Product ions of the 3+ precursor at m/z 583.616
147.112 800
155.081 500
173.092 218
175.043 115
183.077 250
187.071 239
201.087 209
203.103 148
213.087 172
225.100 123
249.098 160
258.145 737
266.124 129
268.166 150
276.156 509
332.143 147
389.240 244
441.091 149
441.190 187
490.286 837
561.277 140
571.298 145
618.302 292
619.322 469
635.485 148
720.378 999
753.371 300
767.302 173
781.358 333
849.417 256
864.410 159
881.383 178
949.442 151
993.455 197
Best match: EAIQHGYTETETLEK (0.99)
Modifications: none; Explained intensity: 66%; Bond coverage: 8 of 14; Source protein: MATH domain-containing protein (pqn-87, G2HK03); Protein positions: 1104-1118
Peak identities:
mz,ion
147.11,y1
173.09,a2
183.08,b2-H2O
201.09,b2
258.15,y2-H2O
266.12,int QH
276.16,y2
332.14,int TET
389.24,y3
490.29,y4
561.28,b5-H2O
618.30,b6-H2O
619.32,y5
720.38,y6
781.36,b7-H2O
849.42,y7

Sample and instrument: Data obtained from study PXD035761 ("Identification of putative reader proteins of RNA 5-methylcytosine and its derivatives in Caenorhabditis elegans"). The sample is from Caenorhabditis elegans. RNA pulldown study to find proteins that read 5-methylcytosine (m5C) and its oxidised derivatives (hm5C, hm5Cm, f5C) in C. elegans. Biotinylated RNA baits carrying modified cytosines in single-strand, double-strand and loop contexts were incubated with whole-worm lysates from gravid adults, with beads-only and unmodified-C baits as controls, in biological triplicate. Experimental condition: material: whole worm lysate, RNA bait pulldown; time: gravid adult; medium: NGM plates with E. coli HB101. Cleaved with trypsin. Recorded on Q Exactive. Fragments with a clear isotope pattern were recalculated as singly charged ions.